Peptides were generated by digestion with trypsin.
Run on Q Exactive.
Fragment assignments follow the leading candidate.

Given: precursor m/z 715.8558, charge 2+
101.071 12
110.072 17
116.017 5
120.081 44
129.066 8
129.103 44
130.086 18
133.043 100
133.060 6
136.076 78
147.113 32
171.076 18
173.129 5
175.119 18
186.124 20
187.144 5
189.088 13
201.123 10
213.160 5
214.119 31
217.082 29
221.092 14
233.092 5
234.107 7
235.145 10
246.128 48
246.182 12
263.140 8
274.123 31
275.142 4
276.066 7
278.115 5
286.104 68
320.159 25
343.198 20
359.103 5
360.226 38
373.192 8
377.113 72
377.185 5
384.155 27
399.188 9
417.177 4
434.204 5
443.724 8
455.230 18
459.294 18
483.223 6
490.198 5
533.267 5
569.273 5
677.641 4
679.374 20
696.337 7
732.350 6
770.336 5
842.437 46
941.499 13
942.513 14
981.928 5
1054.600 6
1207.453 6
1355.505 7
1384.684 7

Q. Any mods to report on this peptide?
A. Yes, list carbamidomethylation on C3.

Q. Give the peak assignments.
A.
| m/z | ion |
|---|---|
| 147.113 | y1 |
| 246.182 | y2 |
| 360.226 | y3 |
| 459.294 | y4 |
| 679.374 | y6 |
| 842.437 | y7 |
| 941.499 | y8 |
| 1054.600 | y9 |
| 217.082 | b2 |
| 377.113 | b3 |
| 490.198 | b4 |
| 129.103 | y1-H2O |
| 130.086 | y1-NH3 |
| 343.198 | y3-NH3 |
| 359.103 | b3-H2O |
| 189.088 | a2 |
| 320.159 | int(VYG) |
| 373.192 | int(C(+57.02)LV) |
| 377.185 | int(YVN) |
| 384.155 | int(YGY) |
| 434.204 | int(GYVN) |
| 483.223 | int(VYGY) |
| 133.043 | imm C(cam) |
| 136.076 | imm Y |

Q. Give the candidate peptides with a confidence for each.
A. TDC(+57.02)LVYGYVNVK
Confidence: firm
Could also be: n/a

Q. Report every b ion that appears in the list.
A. b2, b3 and b4.